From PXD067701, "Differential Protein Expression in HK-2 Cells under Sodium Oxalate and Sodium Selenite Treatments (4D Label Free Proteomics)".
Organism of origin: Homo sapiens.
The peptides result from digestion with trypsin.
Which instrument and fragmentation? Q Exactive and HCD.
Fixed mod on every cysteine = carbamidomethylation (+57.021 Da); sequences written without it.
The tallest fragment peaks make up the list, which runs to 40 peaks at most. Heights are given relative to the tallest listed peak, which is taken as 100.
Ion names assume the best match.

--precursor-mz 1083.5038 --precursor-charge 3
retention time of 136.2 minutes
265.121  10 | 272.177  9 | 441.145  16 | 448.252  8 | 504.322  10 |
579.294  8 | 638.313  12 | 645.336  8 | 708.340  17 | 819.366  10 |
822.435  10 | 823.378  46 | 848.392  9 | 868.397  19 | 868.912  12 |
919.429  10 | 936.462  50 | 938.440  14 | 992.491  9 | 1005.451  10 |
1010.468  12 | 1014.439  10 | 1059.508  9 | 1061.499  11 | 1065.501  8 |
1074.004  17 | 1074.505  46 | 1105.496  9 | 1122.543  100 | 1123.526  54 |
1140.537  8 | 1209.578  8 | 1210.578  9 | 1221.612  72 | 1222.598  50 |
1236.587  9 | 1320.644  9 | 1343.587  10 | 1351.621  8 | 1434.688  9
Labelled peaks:
448.252: y4
579.294: y5
708.340: y6
936.462: y8
1122.543: y9
1221.612: y10
1320.644: y11
1434.688: y12
1123.526: b9
1236.587: b10
1351.621: b11
1014.439: b17 2+
919.429: b8-H2O
1105.496: b9-H2O
1005.451: b17-H2O 2+
265.121: a2
645.336: int. PPAHIE
Proposed sequence: EYPPAHIEWLDDTSCNVVWLDEMTATR
Probability correct: 90%
Mods: only the fixed ones
Chemical formula: C143H210N36O47S2
Calculated monoisotopic mass: 3247.4591 Da
Mass error: +9.4 ppm
Bonds covered: 11 of 26
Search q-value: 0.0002
Protein match: Nuclear cap-binding protein subunit 3 (NCBP3, Q53F19)
Protein's organism: Homo sapiens
Residues whose order the peaks leave open: E1-W9, D12-C15, L20-D21, T24-R27